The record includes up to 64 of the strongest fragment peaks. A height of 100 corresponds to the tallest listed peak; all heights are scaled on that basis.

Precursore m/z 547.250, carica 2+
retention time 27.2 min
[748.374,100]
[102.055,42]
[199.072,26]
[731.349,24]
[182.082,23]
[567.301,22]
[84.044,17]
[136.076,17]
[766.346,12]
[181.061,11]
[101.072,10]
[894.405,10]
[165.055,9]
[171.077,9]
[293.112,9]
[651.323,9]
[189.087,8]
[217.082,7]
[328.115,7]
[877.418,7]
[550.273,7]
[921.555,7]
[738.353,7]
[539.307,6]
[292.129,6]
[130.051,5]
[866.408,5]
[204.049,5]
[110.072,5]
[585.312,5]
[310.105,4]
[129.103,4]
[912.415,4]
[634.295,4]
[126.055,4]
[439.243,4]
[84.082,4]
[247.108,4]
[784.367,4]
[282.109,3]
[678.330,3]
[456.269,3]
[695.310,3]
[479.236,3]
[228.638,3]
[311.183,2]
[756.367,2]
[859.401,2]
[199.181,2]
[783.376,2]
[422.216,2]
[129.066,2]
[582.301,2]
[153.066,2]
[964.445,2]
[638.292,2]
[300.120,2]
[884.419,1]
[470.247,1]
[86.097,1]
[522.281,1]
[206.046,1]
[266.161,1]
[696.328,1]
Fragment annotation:
immonium E-H2O 84.044
immonium Q 101.072
a1 102.055
internal-GA 129.066
immonium Y 136.076
y1 182.082
a2 189.087
b2-H2O 199.072
b2 217.082
y2-H2O 292.129
y2-NH3 293.112
internal-PGR 311.183
b3-H2O 328.115
internal-PGRGA 439.243
internal-PGRGAQ 567.301
y6-NH3 634.295
b6-H2O 638.292
y6 651.323
b7-H2O 695.310
y7-NH3 731.349
y7 748.374
a8 756.367
b8-H2O 766.346
b8 784.367
y8-H2O 859.401
y8 877.418
a9 884.419
b9-H2O 894.405
b9 912.415
y9 964.445
Peptide: ESEPGRGAQY
Assignment confidence: 0.99
Theoretical neutral mass: 1092.4836 Da; Bonds covered: 6 of 9; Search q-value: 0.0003; From protein: Large ribosomal subunit protein uL2m (MRPL2, Q5T653); Protein positions: 197-206; Species: Homo sapiens; Observed mass: 1092.485 Da; Order not shown by the fragments: G5-A8

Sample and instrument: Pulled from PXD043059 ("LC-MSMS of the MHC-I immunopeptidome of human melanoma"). Species sampled: Homo sapiens. Recorded for this sample: extract: MHC class I immunoprecipitated peptides. The workflow contained no protease digestion step. Run on orbitrap.